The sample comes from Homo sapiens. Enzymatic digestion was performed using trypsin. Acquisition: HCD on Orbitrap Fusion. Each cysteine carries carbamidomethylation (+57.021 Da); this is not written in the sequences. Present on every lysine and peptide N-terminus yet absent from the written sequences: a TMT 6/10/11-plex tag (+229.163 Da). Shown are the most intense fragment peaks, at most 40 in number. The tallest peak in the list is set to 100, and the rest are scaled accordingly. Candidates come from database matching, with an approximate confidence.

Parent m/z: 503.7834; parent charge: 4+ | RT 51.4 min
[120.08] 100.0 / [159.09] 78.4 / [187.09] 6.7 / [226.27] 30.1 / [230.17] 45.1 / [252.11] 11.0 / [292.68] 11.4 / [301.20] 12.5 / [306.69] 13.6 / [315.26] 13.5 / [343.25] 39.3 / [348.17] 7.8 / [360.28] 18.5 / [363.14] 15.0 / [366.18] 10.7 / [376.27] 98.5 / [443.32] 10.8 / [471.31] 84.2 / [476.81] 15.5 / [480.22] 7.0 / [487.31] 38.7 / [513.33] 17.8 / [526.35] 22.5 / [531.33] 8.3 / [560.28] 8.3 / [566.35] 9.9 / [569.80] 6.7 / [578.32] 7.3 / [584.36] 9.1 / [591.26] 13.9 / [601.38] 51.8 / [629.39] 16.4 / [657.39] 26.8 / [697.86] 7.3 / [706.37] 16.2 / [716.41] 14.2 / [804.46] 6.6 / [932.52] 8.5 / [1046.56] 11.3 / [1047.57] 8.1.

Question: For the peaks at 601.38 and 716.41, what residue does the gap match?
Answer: They sit 115.03 apart, and that matches aspartate (D) (residue mass 115.03).

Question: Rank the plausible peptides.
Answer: LQWFQNHLDPQK
Conf.: confident, 99%

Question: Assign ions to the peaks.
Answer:
- imm. F, 120.08
- y1, 376.27
- b2, 471.31
- imm. W, 159.09
- y3, 601.38
- intact tag, 230.17
- b1, 343.25
- y2-NH3, 487.31
- b3, 657.39
- a3, 629.39
- b9++, 706.37
- y4, 716.41
- a1, 315.26
- y3++, 301.20
- y3-NH3++, 292.68
- b6, 1046.56
- internal-NH, 252.11
- a2, 443.32
- internal-HLD, 366.18
- y3-NH3, 584.36
- b5, 932.52
- b9-NH3++, 697.86
- internal-NHLD, 480.22
- b4, 804.46

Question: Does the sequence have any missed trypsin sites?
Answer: The peptide contains none.